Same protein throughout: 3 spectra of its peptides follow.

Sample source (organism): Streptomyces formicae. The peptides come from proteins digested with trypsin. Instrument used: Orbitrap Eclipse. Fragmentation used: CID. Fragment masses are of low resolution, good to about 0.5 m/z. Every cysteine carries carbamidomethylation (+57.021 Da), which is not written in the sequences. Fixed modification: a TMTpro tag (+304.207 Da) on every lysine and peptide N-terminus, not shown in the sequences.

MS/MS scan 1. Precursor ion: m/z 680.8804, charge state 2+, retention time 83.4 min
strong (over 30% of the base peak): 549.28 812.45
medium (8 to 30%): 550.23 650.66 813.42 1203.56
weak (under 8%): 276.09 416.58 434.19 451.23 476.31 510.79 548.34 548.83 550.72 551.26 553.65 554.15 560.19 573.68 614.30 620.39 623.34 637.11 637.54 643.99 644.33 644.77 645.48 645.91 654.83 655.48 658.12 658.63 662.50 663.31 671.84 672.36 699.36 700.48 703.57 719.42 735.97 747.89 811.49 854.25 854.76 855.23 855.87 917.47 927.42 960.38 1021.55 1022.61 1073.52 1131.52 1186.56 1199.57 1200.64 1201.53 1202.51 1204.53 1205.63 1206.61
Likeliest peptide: EDPWQLLR
Match confidence: 0.98
Next best: none close
Peak labels: b1 434.19, b2 549.28, b2+i 550.23, parent-H2O^2 671.84, y6 812.45, y6+i 813.42, y7 927.42, b5 960.38, b6 1073.52, b7 1186.56

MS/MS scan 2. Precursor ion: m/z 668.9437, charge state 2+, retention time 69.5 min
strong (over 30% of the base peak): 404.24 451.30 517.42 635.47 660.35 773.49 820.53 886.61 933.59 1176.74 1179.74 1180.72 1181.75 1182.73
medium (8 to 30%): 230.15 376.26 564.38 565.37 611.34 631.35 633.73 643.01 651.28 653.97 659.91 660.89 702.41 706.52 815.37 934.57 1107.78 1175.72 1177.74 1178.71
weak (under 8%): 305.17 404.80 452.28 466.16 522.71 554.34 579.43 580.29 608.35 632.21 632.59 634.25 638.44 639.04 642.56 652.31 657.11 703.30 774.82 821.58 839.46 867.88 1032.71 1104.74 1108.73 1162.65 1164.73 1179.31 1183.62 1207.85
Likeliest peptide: VLNAALK
Match confidence: 0.99
Next best: none close
Peak labels: a1 376.26, b1 404.24, y1 451.30, y1+i 452.28, b2 517.42, y2 564.38, y2+i 565.37, b3 631.35, b3+i 632.21, y3 635.47, parent-H2O^2 660.35, b4 702.41, b4+i 703.30, y4 706.52, b5 773.49, y5 820.53, y5+i 821.58, b6 886.61, y6 933.59, y6+i 934.57

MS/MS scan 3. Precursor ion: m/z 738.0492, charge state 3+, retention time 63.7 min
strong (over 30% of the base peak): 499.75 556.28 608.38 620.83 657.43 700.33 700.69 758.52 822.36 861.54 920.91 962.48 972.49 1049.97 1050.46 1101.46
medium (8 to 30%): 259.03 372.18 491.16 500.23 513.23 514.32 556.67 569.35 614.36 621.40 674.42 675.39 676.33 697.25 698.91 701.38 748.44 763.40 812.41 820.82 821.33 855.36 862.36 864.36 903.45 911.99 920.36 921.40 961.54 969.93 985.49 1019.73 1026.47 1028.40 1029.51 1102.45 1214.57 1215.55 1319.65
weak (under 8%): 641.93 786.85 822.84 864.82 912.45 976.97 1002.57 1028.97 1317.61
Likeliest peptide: ADAEGLHLECDGAPVVVR
Match confidence: 0.99
Next best: none close
Peak labels: b2 491.16, b7^2 499.75, b8^2 556.28, y5 569.35, b9^2 620.83, y12^2 676.33, y7 697.25, b10^2 700.69, b5 748.44, b11^2 758.52, b12^2 786.85, y8 812.41, b13^2 822.36, y16^2 861.54, b15^2 920.91, b16^2 969.93, y9 972.49, b17^2 1019.73, y10 1101.46, y10+i 1102.45, y11 1214.57, y11+i 1215.55

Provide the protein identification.
RecD-like DNA helicase YrrC (KY5_1504, A0A291Q4J5).

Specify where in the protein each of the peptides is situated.
EDPWQLLR (185-192), VLNAALK (581-587), ADAEGLHLECDGAPVVVR (623-640).

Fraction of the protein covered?
Coverage: 33 of 734 residues, 4%.